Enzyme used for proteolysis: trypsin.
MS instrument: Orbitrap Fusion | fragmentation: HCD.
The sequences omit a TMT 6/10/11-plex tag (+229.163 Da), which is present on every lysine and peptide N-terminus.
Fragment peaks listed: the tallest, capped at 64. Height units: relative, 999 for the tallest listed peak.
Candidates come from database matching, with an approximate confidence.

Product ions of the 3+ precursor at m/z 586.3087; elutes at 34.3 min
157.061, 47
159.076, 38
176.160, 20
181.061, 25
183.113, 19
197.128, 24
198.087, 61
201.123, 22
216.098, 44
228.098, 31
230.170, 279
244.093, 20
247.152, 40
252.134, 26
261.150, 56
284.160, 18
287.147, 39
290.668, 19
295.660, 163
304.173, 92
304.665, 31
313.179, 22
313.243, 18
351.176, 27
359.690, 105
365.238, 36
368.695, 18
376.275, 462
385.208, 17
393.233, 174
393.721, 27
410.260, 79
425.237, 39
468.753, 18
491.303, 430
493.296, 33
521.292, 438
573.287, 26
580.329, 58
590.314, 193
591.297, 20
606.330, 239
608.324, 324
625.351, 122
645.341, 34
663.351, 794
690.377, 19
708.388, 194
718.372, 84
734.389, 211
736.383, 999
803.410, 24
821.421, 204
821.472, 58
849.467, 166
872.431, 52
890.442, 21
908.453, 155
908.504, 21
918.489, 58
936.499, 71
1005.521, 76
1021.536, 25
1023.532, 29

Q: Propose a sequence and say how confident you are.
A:
* YQSQLSSAGDDK: very strong

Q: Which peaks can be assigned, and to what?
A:
  376.275 y1
  491.303 y2
  606.330 y3
  663.351 y4
  734.389 y5
  821.421 y6
  908.453 y7
  1021.536 y8
  393.233 b1
  521.292 b2
  608.324 b3
  736.383 b4
  849.467 b5
  936.499 b6
  1023.532 b7
  645.341 y4-18
  803.410 y6-18
  890.442 y7-18
  590.314 b3-18
  591.297 b3-17
  718.372 b4-18
  918.489 b6-18
  1005.521 b7-18
  365.238 a1
  493.296 a2
  580.329 a3
  708.388 a4
  821.472 a5
  908.504 a6
  159.076 int(SA)
  183.113 int(LS-18)
  198.087 int(QS-18)
  201.123 int(LS)
  216.098 int(QS)
  244.093 int(AGD)
  230.170 whole tag

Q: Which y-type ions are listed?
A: y1, y2, y3, y4, y5, y6, y7 and y8.

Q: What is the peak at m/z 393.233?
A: m/z 393.233 = b1; the first residue (Y), charge 1+.

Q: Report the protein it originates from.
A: ATP synthase F(1) complex subunit delta, mitochondrial (ATPsyndelta, Q9W2X6), residues 126 to 137.

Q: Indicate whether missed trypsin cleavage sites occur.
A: There are none.